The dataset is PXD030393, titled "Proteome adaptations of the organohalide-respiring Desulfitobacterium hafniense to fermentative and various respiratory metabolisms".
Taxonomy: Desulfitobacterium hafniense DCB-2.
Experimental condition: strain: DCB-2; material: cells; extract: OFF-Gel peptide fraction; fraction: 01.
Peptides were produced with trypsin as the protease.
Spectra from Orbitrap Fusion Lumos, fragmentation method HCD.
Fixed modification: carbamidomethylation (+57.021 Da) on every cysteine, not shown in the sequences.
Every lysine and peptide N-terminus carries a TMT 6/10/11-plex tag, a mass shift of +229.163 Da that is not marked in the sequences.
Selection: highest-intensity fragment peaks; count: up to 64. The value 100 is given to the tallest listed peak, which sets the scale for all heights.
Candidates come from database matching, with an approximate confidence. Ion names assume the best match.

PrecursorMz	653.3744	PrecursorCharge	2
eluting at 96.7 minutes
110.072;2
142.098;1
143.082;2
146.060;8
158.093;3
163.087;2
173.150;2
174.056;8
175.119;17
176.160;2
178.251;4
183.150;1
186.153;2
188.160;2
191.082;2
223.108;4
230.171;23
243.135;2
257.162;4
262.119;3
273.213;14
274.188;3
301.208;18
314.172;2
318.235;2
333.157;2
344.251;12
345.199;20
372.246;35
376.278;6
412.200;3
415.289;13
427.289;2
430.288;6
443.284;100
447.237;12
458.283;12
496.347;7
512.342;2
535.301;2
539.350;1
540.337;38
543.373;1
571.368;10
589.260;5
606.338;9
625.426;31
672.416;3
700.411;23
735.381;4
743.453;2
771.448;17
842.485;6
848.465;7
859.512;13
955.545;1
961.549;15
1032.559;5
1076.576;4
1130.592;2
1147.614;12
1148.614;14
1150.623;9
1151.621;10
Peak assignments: y1 +R 175.12 | y2 +V 274.19 | y4 +AW[+3.9949] 535.30 | y5 +A 606.34 | y6 +E 735.38 | y7 +L 848.47 | y8 +I 961.55 | b1 +D 345.20 | b2 +I 458.28 | b3 +L 571.37 | b4 +E 700.41 | b5 +A 771.45 | b6 +A 842.49 | b7 +W[+3.9949] 1032.56 | y1-NH3 158.09 | y2-NH3 257.16 | y3-NH3 447.24 | a2 430.29 | a3 543.37 | a4 672.42 | a5 743.45 | int(LEA) 314.17 | int(AAW[+3.9949]) 333.16 | cleaved tag 230.17
Best candidate: DILEAAW[+3.9949]VR, probability 90%
Mods: oxidation to kynurenine on W7
Formula: C56[13C]4H97N14[15N]O17
Error: +3.9 ppm
Explained intensity: 34%
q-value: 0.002
From protein: Phenylalanine--tRNA ligase alpha subunit (pheS, B8G0L8)
Position in protein: 66-74
Stretches of unproven order: none